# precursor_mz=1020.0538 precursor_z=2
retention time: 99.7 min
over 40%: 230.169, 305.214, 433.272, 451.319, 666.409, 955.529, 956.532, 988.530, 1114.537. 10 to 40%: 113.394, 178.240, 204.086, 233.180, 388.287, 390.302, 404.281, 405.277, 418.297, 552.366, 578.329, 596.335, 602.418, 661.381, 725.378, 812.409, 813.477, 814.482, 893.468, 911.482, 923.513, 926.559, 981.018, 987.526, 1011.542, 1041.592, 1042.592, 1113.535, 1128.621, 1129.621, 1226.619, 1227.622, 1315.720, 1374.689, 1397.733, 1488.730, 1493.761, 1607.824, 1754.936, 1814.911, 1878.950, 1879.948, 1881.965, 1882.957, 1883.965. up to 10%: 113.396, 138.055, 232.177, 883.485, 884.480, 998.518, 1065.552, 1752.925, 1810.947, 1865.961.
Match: (+304.21)-QYESVSDLFNTK(+304.21)
How sure: 99%
Not ruled out: none
Calculated monoisotopic mass: 2038.0868 Da
Bond coverage: 11 of 11
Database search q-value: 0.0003
Species: Homo sapiens
Observed mass: 2038.093 Da
Residues whose order the peaks leave open: none
Ions assigned: tag ion = 305.214, a1 = 405.277, b1 = 433.272, y1 = 451.319, y2 = 552.366, b2-H2O = 578.329, b2 = 596.335, y3 = 666.409, b3 = 725.378, b4 = 812.409, y4 = 813.477, a5 = 883.485, b5-H2O = 893.468, b5 = 911.482, y5 = 926.559, b6 = 998.518, prec-NH3²⁺ = 1011.542, y6 = 1041.592, y6 isotope = 1042.592, b7 = 1113.535, b7 isotope = 1114.537, y7 = 1128.621, y7 isotope = 1129.621, b8 = 1226.619, b8 isotope = 1227.622

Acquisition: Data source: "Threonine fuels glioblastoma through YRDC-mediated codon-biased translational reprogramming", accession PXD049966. Source organism: Homo sapiens. The study asks how threonine and the tRNA t6A-modifying enzyme YRDC support elevated translation in glioblastoma stem cells. Proteomes of patient-derived glioblastoma stem cells grown in control or threonine-altered medium were compared using multiplexed TMTpro labelling. Recorded for this sample: strain: GSC456; material: glioblastoma stem cells; health: glioblastoma; fraction: 04. Protease used: trypsin. For these measurements the instrument was Orbitrap Fusion Lumos and fragmentation was done by HCD.